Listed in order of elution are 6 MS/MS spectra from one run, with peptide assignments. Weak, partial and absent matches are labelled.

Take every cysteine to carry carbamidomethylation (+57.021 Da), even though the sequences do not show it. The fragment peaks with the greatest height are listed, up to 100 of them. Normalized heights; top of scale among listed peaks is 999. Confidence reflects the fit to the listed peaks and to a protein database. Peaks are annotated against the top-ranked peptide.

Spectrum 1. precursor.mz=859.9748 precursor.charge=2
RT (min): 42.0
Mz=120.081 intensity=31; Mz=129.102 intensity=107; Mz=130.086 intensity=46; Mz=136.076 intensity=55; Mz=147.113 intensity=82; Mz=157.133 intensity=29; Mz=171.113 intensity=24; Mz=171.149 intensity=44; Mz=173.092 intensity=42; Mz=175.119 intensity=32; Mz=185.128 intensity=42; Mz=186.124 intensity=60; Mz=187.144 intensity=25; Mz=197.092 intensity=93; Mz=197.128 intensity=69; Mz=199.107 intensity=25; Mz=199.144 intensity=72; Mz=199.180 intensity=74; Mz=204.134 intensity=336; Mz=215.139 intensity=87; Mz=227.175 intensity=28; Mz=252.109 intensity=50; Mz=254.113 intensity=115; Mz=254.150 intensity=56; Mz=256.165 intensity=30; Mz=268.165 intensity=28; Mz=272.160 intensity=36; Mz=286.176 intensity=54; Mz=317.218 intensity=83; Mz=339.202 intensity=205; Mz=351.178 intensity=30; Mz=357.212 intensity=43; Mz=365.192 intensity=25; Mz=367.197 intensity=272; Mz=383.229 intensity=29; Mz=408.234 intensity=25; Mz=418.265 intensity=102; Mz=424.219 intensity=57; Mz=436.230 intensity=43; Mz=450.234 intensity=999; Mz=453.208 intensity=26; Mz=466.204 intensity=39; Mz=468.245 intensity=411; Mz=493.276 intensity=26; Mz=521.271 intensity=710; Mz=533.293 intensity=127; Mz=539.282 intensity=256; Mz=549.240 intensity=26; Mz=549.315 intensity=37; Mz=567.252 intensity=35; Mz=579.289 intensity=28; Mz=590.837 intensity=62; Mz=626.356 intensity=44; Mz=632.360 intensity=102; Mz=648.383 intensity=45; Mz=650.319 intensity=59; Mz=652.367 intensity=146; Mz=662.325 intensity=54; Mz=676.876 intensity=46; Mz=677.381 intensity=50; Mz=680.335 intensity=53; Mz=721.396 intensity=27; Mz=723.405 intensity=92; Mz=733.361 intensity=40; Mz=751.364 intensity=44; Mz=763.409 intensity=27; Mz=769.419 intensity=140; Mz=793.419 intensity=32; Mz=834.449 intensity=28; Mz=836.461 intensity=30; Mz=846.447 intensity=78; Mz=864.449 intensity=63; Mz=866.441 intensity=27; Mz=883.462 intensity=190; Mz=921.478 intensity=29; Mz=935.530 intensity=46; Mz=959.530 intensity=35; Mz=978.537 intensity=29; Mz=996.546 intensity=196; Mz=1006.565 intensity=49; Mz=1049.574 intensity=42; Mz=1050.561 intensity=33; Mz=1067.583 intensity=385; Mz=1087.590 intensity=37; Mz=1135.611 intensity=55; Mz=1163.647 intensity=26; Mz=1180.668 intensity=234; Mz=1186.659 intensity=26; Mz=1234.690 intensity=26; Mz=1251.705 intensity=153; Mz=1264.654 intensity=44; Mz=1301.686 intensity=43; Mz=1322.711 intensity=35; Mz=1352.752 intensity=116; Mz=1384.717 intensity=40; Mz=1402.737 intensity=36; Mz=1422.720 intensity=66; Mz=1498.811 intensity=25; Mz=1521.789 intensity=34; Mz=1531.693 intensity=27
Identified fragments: 147.113 is y1 | 204.134 is y2 | 317.218 is y3 | 418.265 is y4 | 533.293 is y5 | 632.360 is y6 | 769.419 is y7 | 883.462 is y8 | 996.546 is y9 | 1067.583 is y10 | 1180.668 is y11 | 590.837 is y11²⁺ | 1251.705 is y12 | 626.356 is y12²⁺ | 1352.752 is y13 | 676.876 is y13²⁺ | 197.092 is b2 | 254.113 is b3 | 367.197 is b4 | 468.245 is b5 | 539.282 is b6 | 652.367 is b7 | 723.405 is b8 | 1087.590 is b11 | 1186.659 is b12 | 1301.686 is b13 | 1402.737 is b14 | 129.102 is y1-H2O | 130.086 is y1-NH3 | 186.124 is y2-H2O | 866.441 is y8-NH3 | 978.537 is y9-H2O | 1049.574 is y10-H2O | 1050.561 is y10-NH3 | 1163.647 is y11-NH3 | 450.234 is b5-H2O | 521.271 is b6-H2O | 1384.717 is b14-H2O | 339.202 is a4 | 157.133 is int(AL-CO) | 171.113 is int(GL) | 173.092 is int(TA) | 185.128 is int(AL) | 187.144 is int(LT-CO) | 197.128 is int(LT-H2O) | 215.139 is int(LT) | 252.109 is int(NH) | 254.150 is int(GLT-H2O) | 256.165 is int(ALA) | 268.165 is int(LTA-H2O) | 272.160 is int(GLT) | 286.176 is int(LTA) | 351.178 is int(NHV) | 357.212 is int(TALA) | 365.192 is int(INH) | 436.230 is int(AINH) | 453.208 is int(HVDT) | 466.204 is int(NHVD) | 677.381 is y13²⁺ iso1
Top candidate: VN(-17.03)GLTALAINHVDTIGK (moderate, 75%)

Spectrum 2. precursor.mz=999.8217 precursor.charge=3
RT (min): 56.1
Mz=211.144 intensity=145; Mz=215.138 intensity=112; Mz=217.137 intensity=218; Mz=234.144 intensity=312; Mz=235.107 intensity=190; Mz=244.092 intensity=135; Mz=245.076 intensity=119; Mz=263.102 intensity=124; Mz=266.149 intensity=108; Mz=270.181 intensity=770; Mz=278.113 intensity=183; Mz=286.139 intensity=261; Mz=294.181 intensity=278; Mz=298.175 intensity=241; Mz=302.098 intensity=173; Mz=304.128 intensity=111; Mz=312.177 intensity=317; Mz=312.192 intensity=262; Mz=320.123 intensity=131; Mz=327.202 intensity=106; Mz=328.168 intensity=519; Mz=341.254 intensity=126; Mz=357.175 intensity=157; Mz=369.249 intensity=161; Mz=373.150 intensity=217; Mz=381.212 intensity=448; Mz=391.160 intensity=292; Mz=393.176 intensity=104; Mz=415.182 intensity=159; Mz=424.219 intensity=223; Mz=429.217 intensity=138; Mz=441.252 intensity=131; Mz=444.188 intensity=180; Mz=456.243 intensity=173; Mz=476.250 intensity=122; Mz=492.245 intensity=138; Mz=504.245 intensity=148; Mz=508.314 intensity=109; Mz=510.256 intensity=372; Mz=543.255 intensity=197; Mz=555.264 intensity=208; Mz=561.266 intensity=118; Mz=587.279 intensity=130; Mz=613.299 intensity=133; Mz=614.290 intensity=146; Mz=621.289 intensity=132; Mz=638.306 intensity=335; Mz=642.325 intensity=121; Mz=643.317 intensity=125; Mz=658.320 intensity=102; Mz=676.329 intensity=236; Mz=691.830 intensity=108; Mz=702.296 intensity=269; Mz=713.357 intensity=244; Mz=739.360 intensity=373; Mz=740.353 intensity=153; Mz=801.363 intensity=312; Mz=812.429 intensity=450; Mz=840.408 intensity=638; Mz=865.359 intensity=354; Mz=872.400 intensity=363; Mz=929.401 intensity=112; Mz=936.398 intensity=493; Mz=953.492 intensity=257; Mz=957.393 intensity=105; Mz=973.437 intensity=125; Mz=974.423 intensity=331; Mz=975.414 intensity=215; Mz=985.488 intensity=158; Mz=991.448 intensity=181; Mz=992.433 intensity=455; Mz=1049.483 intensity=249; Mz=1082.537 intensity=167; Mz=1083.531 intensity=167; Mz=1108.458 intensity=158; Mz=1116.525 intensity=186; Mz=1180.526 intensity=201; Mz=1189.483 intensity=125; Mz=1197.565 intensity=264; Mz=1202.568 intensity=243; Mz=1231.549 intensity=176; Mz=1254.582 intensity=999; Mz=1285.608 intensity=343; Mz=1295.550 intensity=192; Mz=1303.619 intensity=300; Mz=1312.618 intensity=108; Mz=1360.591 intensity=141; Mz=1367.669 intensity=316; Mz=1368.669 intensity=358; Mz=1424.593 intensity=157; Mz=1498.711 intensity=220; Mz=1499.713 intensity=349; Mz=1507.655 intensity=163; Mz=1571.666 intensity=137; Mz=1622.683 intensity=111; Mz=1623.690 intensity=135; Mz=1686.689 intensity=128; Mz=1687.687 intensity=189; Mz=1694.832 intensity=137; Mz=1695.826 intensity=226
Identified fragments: 234.144 is y2 | 381.212 is y3 | 510.256 is y4 | 739.360 is y6 | 840.408 is y7 | 953.492 is y8 | 1082.537 is y9 | 1197.565 is y10 | 1254.582 is y11 | 1367.669 is y12 | 1498.711 is y13 | 1694.832 is y15 | 391.160 is b4 | 504.245 is b5 | 561.266 is b6 | 992.433 is b10 | 1202.568 is b12 | 1303.619 is b13 | 492.245 is y4-H2O | 621.289 is y5-NH3 | 1180.526 is y10-NH3 | 373.150 is b4-H2O | 543.255 is b6-H2O | 974.423 is b10-H2O | 1285.608 is b13-H2O | 476.250 is a5 | 286.139 is int(DLG) | 294.181 is int(TPI-H2O) | 298.175 is int(TPV) | 302.098 is int(GDE) | 312.192 is int(TPI) | 320.123 is int(GFD) | 328.168 is int(PVM) | 415.182 is int(IGDE) | 429.217 is int(TPVM) | 441.252 is int(PVMI) | 508.314 is int(PITPV) | 613.299 is int(PVMIGD) | 1083.531 is y9 iso1 | 1368.669 is y12 iso1 | 1499.713 is y13 iso1 | 1695.826 is y15 iso1
Top candidate: AGFDLGN(+0.98)SQTPITPVMIGDEITTQEFSK (weak, 40%); or AGFDLGNSQ(+0.98)TPITPVMIGDEITTQEFSK (weak, 40%); or AGFDLGNSQTPITPVMIGDEITTQEFSK with an M+1 precursor (very weak, 5%)

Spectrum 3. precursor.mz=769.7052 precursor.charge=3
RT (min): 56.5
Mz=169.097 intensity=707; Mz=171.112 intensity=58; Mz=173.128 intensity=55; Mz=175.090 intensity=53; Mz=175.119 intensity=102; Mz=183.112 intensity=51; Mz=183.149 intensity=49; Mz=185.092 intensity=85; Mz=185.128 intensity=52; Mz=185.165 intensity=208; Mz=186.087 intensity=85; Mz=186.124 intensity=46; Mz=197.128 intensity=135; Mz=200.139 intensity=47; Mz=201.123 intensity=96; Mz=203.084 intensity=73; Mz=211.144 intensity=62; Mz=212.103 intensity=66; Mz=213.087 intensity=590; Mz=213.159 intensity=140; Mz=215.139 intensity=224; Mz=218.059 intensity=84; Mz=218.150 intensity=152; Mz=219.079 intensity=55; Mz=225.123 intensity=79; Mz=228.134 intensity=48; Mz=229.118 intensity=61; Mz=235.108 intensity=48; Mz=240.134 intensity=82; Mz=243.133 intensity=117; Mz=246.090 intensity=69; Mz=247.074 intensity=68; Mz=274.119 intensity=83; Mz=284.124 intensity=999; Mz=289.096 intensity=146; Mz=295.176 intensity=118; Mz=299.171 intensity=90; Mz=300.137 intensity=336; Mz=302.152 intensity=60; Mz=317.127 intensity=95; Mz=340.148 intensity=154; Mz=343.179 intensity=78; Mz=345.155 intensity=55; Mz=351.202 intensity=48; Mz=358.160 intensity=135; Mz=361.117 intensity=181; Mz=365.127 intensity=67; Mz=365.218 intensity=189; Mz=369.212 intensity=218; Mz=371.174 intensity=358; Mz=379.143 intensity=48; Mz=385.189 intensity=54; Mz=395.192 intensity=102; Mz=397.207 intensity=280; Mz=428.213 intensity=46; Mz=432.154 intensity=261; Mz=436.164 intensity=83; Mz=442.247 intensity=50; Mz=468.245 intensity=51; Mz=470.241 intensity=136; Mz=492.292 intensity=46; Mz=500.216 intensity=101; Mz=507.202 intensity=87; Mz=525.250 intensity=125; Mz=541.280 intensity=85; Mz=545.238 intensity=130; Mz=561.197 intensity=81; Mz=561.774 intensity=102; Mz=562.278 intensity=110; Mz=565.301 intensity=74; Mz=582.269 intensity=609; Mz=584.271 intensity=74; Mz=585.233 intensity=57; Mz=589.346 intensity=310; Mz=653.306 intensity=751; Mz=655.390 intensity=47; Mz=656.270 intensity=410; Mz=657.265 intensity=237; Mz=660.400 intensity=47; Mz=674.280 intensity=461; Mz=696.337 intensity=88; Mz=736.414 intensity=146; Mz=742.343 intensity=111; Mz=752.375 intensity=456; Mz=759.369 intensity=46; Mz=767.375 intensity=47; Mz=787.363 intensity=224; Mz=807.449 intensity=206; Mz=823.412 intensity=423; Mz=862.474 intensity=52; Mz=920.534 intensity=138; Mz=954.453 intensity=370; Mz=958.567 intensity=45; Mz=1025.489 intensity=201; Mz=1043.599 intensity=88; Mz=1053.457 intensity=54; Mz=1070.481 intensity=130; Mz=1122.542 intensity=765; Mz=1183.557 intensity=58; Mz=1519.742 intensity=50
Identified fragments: 218.150 is y2 | 365.218 is y3 | 183.112 is y3²⁺ | 525.250 is y4 | 582.269 is y5 | 653.306 is y6 | 752.375 is y7 | 823.412 is y8 | 954.453 is y9 | 1025.489 is y10 | 1122.542 is y11 | 561.774 is y11²⁺ | 243.133 is b2 | 358.160 is b3 | 674.280 is b6 | 787.363 is b7 | 1070.481 is b10 | 1183.557 is b11 | 200.139 is y2-H2O | 201.123 is y2-NH3 | 225.123 is b2-H2O | 340.148 is b3-H2O | 585.233 is b5-H2O | 656.270 is b6-H2O | 1053.457 is b10-NH3 | 215.139 is a2 | 759.369 is a7 | 169.097 is int(PA) | 171.112 is int(AV) | 175.090 is int(AM-CO) | 183.149 is int(IP-CO) | 185.092 is int(PD-CO) | 185.128 is int(AI) | 186.087 is int(NA) | 203.084 is int(AM) | 211.144 is int(IP) | 213.087 is int(PD) | 218.059 is int(GC) | 219.079 is int(DM-CO) | 228.134 is int(VAG) | 229.118 is int(ID) | 246.090 is int(MN) | 247.074 is int(DM) | 274.119 is int(AMA) | 284.124 is int(PDA) | 289.096 is int(AGC) | 299.171 is int(NAI) | 300.137 is int(PAM) | 302.152 is int(MAV) | 317.127 is int(MNA) | 361.117 is int(DMN) | 365.127 is int(GCF) | 371.174 is int(PAMA) | 379.143 is int(CFA) | 397.207 is int(AIPD) | 432.154 is int(DMNA) | 436.164 is int(AGCF) | 470.241 is int(PAMAV) | 541.280 is int(PAMAVA) | 565.301 is int(PDALPA) | 562.278 is y11²⁺ iso1
Top candidate: EIDMNAIPDALPAMAVAGCFAK with an M+2 precursor (very strong, 99%)

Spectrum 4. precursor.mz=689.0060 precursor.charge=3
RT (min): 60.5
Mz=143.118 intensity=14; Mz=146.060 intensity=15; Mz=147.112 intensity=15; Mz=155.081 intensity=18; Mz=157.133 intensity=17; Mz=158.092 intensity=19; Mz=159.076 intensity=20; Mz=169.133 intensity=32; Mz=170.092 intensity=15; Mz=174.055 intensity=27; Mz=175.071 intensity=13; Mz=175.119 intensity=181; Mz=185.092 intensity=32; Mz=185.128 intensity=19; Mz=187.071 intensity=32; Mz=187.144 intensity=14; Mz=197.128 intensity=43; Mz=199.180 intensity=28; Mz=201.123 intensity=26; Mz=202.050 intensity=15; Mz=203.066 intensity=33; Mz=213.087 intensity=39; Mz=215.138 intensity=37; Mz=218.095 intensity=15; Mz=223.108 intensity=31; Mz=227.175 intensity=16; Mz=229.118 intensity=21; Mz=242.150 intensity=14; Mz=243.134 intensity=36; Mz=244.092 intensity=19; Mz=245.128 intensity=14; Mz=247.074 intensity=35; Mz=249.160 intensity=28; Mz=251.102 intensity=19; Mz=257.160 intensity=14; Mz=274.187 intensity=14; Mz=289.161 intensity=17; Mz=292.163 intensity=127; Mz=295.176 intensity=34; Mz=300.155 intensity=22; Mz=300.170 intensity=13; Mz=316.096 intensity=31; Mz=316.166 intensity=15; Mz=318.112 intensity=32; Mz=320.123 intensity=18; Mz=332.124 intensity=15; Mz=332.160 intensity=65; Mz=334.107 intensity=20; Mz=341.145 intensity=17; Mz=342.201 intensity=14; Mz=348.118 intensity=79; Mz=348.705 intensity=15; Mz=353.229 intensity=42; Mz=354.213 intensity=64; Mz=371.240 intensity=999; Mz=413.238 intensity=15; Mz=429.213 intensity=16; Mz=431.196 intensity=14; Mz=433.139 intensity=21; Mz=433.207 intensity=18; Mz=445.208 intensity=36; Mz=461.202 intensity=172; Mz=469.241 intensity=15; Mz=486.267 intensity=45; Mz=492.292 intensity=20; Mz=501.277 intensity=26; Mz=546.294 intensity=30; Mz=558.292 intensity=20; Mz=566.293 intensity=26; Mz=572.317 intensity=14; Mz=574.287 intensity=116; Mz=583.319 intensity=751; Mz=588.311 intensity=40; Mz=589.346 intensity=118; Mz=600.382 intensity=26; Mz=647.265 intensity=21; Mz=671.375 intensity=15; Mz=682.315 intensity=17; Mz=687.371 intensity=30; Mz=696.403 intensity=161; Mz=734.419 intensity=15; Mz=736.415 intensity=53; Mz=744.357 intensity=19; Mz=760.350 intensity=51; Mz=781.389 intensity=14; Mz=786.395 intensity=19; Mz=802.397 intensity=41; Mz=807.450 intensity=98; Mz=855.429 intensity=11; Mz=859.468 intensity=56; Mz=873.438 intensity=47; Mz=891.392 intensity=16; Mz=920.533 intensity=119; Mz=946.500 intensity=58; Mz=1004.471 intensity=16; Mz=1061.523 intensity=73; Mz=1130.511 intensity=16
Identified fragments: 175.119 is y1 | 274.187 is y2 | 371.240 is y3 | 486.267 is y4 | 583.319 is y5 | 292.163 is y5²⁺ | 696.403 is y6 | 348.705 is y6²⁺ | 859.468 is y7 | 946.500 is y8 | 1061.523 is y9 | 332.160 is b2 | 461.202 is b3 | 574.287 is b4 | 687.371 is b5 | 802.397 is b6 | 873.438 is b7 | 1004.471 is b8 | 158.092 is y1-NH3 | 257.160 is y2-NH3 | 353.229 is y3-H2O | 354.213 is y3-NH3 | 469.241 is y4-NH3 | 566.293 is y5-NH3 | 855.429 is b7-H2O | 433.207 is a3 | 546.294 is a4 | 159.076 is int(DA-CO) | 169.133 is int(PV-CO) | 175.071 is int(DS-CO) | 185.092 is int(PD-CO) | 187.071 is int(DA) | 197.128 is int(PV) | 199.180 is int(LI-CO) | 201.123 is int(ID-CO) | 203.066 is int(DS) | 213.087 is int(PD) | 215.138 is int(EL-CO) | 223.108 is int(SY-CO) | 227.175 is int(LI) | 229.118 is int(ID) | 243.134 is int(EL) | 247.074 is int(MD) | 251.102 is int(SY) | 300.155 is int(IDA) | 316.096 is int(MDS-H2O) | 318.112 is int(DAM) | 320.123 is int(W(+31.99)E-CO) | 334.107 is int(MDS) | 342.201 is int(LID) | 348.118 is int(W(+31.99)E) | 413.238 is int(LIDA) | 431.196 is int(IDAM) | 433.139 is int(DAMD)
Top candidate: IW(+31.99)ELIDAMDSYIPDPVR (strong, 85%)

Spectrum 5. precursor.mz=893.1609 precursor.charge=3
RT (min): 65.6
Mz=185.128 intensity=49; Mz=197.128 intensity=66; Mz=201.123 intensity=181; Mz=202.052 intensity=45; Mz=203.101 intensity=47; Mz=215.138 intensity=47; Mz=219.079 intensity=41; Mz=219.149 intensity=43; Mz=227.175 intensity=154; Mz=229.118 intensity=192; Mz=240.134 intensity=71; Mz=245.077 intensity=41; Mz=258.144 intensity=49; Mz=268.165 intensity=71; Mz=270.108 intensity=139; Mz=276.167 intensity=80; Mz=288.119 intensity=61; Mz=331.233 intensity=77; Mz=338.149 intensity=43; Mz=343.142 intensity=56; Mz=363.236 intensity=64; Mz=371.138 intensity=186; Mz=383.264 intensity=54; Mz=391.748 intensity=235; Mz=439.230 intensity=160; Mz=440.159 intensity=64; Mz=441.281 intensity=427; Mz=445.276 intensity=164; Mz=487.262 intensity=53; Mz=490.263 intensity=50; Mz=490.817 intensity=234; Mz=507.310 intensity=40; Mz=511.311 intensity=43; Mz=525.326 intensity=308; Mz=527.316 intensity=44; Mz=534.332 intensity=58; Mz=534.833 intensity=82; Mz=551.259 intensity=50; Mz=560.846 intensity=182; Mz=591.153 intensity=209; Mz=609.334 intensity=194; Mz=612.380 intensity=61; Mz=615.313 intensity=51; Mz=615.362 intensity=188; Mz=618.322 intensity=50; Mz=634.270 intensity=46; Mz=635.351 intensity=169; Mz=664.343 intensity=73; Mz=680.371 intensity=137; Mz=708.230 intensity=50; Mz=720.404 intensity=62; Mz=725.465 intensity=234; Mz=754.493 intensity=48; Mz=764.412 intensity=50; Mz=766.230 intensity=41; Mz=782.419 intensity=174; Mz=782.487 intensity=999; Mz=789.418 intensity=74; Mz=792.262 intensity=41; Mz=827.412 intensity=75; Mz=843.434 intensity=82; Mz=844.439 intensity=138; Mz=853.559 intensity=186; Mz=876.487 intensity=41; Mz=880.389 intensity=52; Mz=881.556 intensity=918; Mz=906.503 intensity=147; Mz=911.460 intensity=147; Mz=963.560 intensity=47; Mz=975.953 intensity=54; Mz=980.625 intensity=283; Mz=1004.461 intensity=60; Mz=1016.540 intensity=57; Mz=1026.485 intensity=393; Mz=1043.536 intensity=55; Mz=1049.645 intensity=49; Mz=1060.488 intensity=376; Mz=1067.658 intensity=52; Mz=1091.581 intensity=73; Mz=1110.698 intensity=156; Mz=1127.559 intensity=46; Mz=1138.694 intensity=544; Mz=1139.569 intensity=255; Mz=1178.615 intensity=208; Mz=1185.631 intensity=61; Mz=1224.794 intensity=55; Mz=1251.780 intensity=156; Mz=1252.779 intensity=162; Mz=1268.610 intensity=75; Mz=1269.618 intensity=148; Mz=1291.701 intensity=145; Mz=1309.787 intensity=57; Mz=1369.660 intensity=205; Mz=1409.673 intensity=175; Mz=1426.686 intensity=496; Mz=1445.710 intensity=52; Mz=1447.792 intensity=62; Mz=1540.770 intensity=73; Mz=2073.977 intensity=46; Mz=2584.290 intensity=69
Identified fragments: 331.233 is y3 | 445.276 is y4 | 635.351 is y5 | 782.419 is y6 | 911.460 is y7 | 1026.485 is y8 | 1139.569 is y9 | 1268.610 is y10 | 1369.660 is y11 | 1426.686 is y12 | 612.380 is b6 | 725.465 is b7 | 363.236 is b7²⁺ | 782.487 is b8 | 391.748 is b8²⁺ | 881.556 is b9 | 441.281 is b9²⁺ | 980.625 is b10 | 490.817 is b10²⁺ | 1067.658 is b11 | 534.332 is b11²⁺ | 1138.694 is b12 | 1251.780 is b13 | 618.322 is y5-NH3 | 219.149 is b4-NH3²⁺ | 1049.645 is b11-H2O | 525.326 is b11-H2O²⁺ | 560.846 is b12-H2O²⁺ | 754.493 is a8 | 853.559 is a9 | 1110.698 is a12 | 185.128 is int(AL) | 201.123 is int(VT) | 229.118 is int(ID) | 240.134 is int(VTG-H2O) | 245.077 is int(DE) | 258.144 is int(VTG) | 270.108 is int(GTE-H2O) | 288.119 is int(GTE) | 338.149 is int(FW(+3.99)) | 1252.779 is b13 iso1
Top candidate: RVVVTGLGVVSALGTEIDEFW(+3.99)NAIK (strong, 90%)

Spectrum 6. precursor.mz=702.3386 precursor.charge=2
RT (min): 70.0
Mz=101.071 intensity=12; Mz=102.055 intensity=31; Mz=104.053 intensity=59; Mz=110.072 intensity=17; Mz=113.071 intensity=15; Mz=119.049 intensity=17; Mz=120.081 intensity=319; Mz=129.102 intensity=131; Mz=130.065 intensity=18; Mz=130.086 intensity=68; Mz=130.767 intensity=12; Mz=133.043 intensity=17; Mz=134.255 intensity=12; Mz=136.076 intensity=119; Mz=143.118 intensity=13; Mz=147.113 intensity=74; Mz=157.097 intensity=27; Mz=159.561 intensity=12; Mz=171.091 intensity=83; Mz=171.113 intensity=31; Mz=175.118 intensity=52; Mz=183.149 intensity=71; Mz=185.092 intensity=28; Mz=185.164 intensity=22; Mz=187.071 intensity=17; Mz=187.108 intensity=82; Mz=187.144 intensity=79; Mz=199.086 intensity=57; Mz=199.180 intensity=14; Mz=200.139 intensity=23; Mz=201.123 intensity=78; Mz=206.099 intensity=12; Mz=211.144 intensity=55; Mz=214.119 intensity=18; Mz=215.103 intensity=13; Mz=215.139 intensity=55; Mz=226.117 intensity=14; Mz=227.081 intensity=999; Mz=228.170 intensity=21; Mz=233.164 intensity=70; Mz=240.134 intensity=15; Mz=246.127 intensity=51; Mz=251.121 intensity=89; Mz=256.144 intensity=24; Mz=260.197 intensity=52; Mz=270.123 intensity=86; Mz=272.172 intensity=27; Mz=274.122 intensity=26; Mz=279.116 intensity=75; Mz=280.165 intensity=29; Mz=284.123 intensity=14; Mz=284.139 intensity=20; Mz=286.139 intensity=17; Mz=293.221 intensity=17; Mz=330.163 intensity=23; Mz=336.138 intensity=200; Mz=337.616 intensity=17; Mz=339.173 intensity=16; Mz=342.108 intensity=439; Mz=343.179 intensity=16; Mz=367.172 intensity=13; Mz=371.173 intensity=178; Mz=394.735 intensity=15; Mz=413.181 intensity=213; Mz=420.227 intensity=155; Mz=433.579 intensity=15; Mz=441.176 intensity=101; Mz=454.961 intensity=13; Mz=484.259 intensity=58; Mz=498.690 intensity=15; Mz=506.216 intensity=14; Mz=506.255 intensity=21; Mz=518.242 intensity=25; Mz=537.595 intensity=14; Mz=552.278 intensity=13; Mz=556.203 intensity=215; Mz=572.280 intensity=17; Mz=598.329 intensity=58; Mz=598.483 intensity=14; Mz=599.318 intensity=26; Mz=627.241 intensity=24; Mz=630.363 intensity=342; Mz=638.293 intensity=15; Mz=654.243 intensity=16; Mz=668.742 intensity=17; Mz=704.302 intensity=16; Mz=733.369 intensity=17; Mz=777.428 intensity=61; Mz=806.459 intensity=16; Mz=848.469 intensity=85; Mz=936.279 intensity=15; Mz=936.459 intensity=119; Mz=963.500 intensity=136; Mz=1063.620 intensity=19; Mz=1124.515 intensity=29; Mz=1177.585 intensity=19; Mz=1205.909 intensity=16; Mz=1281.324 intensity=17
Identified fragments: no ion series assigned
Top candidate: no peptide assigned

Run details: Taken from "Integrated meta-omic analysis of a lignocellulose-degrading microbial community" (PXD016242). Conditions of this sample: organism: SEM1b microbial consortium (Ruminiclostridium thermocellum, Coprothermobacter proteolyticus, Methanothermobacter thermautotrophicus and others); material: cells from culture; medium: spruce cellulose medium; time: 13 h. Peptides were generated by digestion with trypsin. Tandem mass spectra were obtained on Q Exactive by means of HCD fragmentation.